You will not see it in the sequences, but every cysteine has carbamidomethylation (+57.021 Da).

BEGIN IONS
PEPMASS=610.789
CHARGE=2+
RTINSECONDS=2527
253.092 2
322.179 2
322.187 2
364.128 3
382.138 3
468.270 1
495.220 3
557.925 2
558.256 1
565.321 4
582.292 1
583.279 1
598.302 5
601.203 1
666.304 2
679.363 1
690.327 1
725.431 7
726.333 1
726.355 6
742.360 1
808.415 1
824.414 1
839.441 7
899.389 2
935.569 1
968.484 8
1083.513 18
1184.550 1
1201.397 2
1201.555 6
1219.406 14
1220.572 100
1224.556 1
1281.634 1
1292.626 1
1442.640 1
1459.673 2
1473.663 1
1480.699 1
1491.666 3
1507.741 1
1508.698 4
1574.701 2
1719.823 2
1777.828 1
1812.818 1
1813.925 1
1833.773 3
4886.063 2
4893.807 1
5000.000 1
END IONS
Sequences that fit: {"HDEIQFEFR": "firm"}
Mods: none | Theoretical neutral mass: 1219.5622 Da | Intensity explained: 65% | Backbone bonds with an ion: 6 of 8 | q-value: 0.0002 | Order not shown by the fragments: F6-E7, F8-R9
Peak labels:
253.092: b2
322.187: y2
364.128: b3-H2O
382.138: b3
495.220: b4
598.302: y4
726.355: y5
839.441: y6
899.389: b7
968.484: y7
1083.513: y8
1220.572: precursor

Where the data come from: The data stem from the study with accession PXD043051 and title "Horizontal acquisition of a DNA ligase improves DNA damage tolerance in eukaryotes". Source species: Adineta vaga. Recorded for this sample: material: whole animal soluble protein extract. Digestion was done with trypsin. Tandem mass spectra were obtained on timsTOF Pro.